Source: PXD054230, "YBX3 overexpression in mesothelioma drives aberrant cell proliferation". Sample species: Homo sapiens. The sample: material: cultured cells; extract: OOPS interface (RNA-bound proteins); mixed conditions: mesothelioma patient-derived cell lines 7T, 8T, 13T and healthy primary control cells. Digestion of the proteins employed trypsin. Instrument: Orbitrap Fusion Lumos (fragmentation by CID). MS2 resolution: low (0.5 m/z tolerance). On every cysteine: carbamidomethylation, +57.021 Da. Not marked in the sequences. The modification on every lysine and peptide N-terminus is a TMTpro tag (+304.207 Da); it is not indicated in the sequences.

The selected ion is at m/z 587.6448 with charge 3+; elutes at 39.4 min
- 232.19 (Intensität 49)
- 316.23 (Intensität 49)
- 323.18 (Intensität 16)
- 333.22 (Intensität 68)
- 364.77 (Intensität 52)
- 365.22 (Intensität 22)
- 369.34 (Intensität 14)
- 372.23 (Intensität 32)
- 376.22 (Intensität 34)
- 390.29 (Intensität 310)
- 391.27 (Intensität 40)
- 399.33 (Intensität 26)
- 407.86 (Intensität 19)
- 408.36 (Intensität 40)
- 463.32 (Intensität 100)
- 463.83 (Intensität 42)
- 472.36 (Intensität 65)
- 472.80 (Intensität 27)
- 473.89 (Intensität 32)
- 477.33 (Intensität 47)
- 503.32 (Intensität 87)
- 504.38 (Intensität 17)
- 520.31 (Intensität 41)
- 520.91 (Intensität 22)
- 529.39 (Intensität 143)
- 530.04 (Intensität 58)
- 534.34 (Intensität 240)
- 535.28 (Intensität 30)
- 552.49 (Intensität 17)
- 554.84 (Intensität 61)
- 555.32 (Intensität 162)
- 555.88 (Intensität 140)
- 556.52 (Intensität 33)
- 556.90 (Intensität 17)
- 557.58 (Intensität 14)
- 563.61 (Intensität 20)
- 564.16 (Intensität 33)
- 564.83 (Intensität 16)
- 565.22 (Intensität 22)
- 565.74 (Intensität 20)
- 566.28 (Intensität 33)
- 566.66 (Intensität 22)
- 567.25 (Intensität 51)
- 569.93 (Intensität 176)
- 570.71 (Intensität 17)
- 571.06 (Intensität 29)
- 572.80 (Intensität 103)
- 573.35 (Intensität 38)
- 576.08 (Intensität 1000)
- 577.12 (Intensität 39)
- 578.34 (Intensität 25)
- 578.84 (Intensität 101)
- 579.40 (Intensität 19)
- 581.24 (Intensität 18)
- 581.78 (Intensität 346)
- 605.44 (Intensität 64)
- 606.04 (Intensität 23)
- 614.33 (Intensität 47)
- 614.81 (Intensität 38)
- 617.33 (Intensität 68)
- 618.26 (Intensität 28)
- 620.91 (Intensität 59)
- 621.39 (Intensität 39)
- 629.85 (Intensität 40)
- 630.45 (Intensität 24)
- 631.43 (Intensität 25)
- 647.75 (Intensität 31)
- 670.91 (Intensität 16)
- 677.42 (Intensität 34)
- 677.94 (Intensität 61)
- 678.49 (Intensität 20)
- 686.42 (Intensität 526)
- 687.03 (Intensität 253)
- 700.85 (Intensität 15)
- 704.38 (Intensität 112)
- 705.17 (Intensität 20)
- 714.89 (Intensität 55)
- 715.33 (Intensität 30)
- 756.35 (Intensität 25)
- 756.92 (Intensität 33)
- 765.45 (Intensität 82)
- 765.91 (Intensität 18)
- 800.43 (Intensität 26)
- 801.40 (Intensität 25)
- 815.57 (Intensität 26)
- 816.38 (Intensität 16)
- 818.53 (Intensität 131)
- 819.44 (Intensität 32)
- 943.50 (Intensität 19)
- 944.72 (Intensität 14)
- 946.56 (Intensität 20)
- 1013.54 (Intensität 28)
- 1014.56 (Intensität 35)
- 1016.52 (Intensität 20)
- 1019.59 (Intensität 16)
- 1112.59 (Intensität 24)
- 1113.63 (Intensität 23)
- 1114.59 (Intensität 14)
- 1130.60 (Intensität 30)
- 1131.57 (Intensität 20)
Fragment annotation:
y2: 232.19
y3: 333.22
y4: 390.29
y5: 503.32
y6: 617.33
y7: 704.38
y8: 818.53
y9^2: 473.89
y11: 1130.60
b1: 376.22
b2: 477.33
b3: 534.34
b4: 631.43
b6: 815.57
b7: 943.50
b8^2: 529.39
b9^2: 572.80
b10^2: 629.85
b11^2: 686.42
b12^2: 714.89
b13^2: 765.45
y4-H2O: 372.23
b7-H2O^2: 463.32
p-H2O^3: 581.78
y4 isotope: 391.27
y5 isotope: 504.38
b3 isotope: 535.28
y6 isotope: 618.26
b6 isotope: 816.38
y8 isotope: 819.44
y11 isotope: 1131.57
Best candidate: ATGPPSQNSNIGTGR 99%
Elemental formula: C66[13C]7H122N22[15N]2O26; Calculated mass: 1759.9138 Da; Backbone bonds with an ion: 12 of 14; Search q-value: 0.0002; Protein: G patch domain-containing protein 8 (GPATCH8, Q9UKJ3); Protein positions: 1060-1074; Order not fixed by the main ion series: P5-S6, G14-R15